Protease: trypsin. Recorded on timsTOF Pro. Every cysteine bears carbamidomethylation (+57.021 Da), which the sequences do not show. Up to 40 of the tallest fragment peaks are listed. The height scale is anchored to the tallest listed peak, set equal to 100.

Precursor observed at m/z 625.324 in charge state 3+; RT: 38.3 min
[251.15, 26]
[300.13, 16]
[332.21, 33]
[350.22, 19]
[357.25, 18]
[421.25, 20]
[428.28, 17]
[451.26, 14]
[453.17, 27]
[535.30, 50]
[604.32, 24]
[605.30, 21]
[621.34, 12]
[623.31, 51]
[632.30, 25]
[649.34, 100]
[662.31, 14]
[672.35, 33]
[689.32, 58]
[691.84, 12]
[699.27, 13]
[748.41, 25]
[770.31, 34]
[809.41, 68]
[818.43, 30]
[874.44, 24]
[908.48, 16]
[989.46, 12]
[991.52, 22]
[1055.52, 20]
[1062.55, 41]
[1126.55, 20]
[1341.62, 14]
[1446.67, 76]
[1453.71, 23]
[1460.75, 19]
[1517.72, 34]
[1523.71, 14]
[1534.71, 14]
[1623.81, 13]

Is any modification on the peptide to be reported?
Yes, list oxidation on M9.

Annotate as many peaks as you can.
y3 +PLK 357.25 | y4 +A 428.28 | y6 +ED 672.35 | y7 +H 809.41 | y8 +V 908.48 | y9 +M(ox) 1055.52 | y10 +A 1126.55 | y13 +NNV 1453.71 | y15 +VA 1623.81 | b2 +HL 251.15 | b3 +V 350.22 | b4 +A 421.25 | b5 +N 535.30 | b6 +N 649.34 | b7 +V 748.41 | b13 1446.67 | b14 +A 1517.72 | y9-CH4SO 991.52 | y10-CH4SO 1062.55 | y14-CH4SO 1460.75 | b3-H2O 332.21 | b6-NH3 632.30 | a6 621.34 | ANN internal 300.13 | HEDA internal 453.17

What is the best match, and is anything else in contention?
1. HLVANNVAM(ox)VHEDAPLK - very high, 99%

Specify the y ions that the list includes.
y3, y4, y6, y7, y8, y9, y10, y13 and y15.

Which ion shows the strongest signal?
The identity of the m/z 649.34 peak is b6: the first 6 residues (HLVANN), charge 1+.